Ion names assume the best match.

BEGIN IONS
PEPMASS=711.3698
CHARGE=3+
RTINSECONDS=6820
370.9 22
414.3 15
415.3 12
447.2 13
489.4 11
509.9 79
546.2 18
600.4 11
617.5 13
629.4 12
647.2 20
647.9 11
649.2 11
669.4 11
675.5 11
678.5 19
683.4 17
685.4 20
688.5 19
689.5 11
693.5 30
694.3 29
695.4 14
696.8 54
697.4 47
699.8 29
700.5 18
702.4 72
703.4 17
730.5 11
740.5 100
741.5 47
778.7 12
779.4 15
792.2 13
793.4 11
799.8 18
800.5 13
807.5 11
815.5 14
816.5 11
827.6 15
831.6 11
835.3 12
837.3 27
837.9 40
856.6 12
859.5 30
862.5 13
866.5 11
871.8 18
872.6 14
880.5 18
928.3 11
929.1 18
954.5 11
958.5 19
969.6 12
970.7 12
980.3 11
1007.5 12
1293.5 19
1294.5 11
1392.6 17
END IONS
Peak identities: [(370.9, "y6²⁺"), (647.2, "b11²⁺"), (678.5, "b6"), (696.8, "b12²⁺"), (740.5, "y6"), (741.5, "y6+i"), (792.2, "y13²⁺"), (807.5, "b7"), (866.5, "b15²⁺"), (954.5, "y8"), (970.7, "b17-H2O²⁺"), (1293.5, "b11"), (1294.5, "b11+i"), (1392.6, "b12")]
Candidates:
* YISSVQENEQDVPLEILR	highly likely, 90%
Modified residues: none | Elemental formula: C93H150N24O33 | Calculated monoisotopic mass: 2131.0797 Da | Error: +3.7 ppm | Share of listed intensity explained: 28% | Bonds covered: 7 of 17 | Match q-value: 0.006 | Order not shown by the fragments: Y1-V5, N8-Q10, P13-E15, I16-R18

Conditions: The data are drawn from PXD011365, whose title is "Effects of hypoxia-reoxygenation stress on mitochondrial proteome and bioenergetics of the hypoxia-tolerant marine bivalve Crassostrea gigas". The sample analysed here came from Magallana gigas. Recorded for this sample: material: gill mitochondria; extract: phosphoprotein-enriched mitochondrial proteins. Enzyme: trypsin. Ions fragmented via CID. MS2 resolution: low (0.5 m/z tolerance).